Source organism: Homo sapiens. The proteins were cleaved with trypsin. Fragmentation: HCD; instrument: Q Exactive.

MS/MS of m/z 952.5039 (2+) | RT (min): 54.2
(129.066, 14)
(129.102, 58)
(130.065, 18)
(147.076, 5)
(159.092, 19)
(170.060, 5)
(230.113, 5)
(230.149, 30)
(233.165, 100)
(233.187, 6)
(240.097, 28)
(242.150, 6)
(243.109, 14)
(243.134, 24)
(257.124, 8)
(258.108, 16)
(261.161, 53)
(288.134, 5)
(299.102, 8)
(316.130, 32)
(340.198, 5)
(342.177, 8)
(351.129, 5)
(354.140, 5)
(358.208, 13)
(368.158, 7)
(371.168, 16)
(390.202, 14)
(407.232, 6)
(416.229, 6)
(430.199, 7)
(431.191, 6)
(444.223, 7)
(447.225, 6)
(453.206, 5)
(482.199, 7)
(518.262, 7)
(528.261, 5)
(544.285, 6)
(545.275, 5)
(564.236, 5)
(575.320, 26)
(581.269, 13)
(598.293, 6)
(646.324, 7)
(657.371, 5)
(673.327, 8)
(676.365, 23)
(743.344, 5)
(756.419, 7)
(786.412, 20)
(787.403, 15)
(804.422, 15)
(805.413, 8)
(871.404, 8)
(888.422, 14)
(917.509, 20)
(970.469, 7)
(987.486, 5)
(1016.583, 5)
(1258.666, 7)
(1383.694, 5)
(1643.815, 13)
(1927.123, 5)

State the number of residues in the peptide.
15 residues long.

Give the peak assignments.
  447.225 y3+
  575.320 y4+
  676.365 y5+
  804.422 y6+
  917.509 y7+
  1016.583 y8+
  1258.666 y10+
  1643.815 y13+
  261.161 b2+
  390.202 b3+
  518.262 b4+
  646.324 b5+
  888.422 b7+
  987.486 b8+
  243.134 y2-H2O+
  786.412 y6-H2O+
  787.403 y6-NH3+
  743.344 b6-NH3+
  871.404 b7-NH3+
  970.469 b8-NH3+
  233.165 a2+
  230.113 internal-QT
  230.149 internal-TK
  240.097 internal-EQ-H2O
  242.150 internal-LQ
  243.109 internal-QN
  257.124 internal-QQ
  258.108 internal-EQ
  288.134 internal-WE-CO
  316.130 internal-WE
  340.198 internal-QTK-H2O
  342.177 internal-NQV
  358.208 internal-QTK
  371.168 internal-QQN
  416.229 internal-TKW
  444.223 internal-KWE
  544.285 internal-QTKW
  545.275 internal-TKWE
  159.092 immonium W

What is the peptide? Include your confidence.
FLEQQNQVLQTKWEL
Confidence: 99%